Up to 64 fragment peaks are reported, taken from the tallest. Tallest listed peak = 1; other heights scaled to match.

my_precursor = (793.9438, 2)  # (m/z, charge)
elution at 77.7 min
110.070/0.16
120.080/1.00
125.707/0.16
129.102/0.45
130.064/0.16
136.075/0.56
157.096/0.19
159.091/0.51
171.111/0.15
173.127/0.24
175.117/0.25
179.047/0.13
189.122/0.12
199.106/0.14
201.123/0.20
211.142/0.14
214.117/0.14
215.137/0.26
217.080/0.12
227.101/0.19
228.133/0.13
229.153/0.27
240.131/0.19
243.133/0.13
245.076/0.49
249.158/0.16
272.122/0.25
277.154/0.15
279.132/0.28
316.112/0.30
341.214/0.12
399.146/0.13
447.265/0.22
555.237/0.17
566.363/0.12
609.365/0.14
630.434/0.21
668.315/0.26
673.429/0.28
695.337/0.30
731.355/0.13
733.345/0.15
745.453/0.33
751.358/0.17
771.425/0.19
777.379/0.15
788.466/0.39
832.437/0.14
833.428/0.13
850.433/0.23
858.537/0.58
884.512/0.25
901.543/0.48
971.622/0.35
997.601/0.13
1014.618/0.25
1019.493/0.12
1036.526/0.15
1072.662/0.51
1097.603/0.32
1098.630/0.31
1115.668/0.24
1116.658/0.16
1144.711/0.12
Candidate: GVDEATIIDILTK(+43.01)R
Assignment confidence: probable
Could also be: none
PTMs: carbamylation on K13
Calculated mass: 1585.8675 Da
Precursor mass error: +3.5 ppm
Matched intensity: 30%
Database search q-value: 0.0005
Species: Homo sapiens
Precursor neutral mass: 1585.873 Da
Order not fixed by the main ion series: G1-V2, E4-A5, T12-K13
Peak assignments: 901.54 is y7 | 129.10 is a2 | 788.47 is y6 | 1098.63 is y9-NH3 | 316.11 is int. DEA | 673.43 is y5 | 668.32 is b7-H2O | 175.12 is y1 | 272.12 is b3 | 884.51 is y7-NH3 | 1014.62 is y8 | 1115.67 is y9 | 447.27 is y3 | 157.10 is b2 | 771.43 is y6-NH3 | 555.24 is b6-H2O | 997.60 is y8-NH3

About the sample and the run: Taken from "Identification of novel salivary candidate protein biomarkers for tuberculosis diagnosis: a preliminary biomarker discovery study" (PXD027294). Organism: Homo sapiens. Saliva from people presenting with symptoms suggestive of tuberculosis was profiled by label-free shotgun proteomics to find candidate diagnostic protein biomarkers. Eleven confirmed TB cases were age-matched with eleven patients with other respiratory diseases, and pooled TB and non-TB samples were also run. Digestion was done with trypsin. Acquired on Q Exactive with HCD.